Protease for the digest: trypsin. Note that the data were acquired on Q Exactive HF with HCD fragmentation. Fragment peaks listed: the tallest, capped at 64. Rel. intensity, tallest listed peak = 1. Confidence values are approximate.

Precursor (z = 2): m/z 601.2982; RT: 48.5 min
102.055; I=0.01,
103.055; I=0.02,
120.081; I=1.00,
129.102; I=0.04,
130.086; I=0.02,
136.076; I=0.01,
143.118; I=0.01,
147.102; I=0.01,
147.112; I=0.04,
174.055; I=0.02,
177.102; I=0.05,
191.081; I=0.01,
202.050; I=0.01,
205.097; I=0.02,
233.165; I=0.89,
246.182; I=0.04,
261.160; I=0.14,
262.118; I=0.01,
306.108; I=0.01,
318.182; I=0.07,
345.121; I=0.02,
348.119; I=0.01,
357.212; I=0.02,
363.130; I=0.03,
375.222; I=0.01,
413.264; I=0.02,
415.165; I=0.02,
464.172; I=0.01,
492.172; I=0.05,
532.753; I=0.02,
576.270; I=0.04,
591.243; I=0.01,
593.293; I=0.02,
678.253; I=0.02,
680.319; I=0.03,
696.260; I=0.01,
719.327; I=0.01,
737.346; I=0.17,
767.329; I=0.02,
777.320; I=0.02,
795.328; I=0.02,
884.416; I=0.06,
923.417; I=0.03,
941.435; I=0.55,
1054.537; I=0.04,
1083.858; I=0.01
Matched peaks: 120.081 = imm(F), 233.165 = a2+, 941.435 = y8+, 737.346 = y6+, 261.160 = b2+, 318.182 = b3+, 884.416 = y7+, 492.172 = int. GSW(diox)E, 177.102 = int. GF-CO, 147.112 = y1+, 576.270 = y4-NH3+, 129.102 = y1-H2O+, 246.182 = y2+, 680.319 = y5+, 923.417 = y8-H2O+, 363.130 = int. GSW(diox), 205.097 = int. GF, 593.293 = y4+, 130.086 = y1-NH3+, 345.121 = int. GSW(diox)-H2O, 357.212 = y3-H2O+, 262.118 = int. GFG, 348.119 = int. W(diox)E, 306.108 = int. SW(diox), 375.222 = y3+, 102.055 = imm(E), 719.327 = y6-H2O+
Proposed sequence: FIGFGSW(diox)EVK, good
PTMs: dioxidation on W7
Precursor error: +0.3 ppm
Share of listed intensity explained: 92%
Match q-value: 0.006
Precursor neutral mass: 1200.582 Da
Order not fixed by the main ion series: F1-I2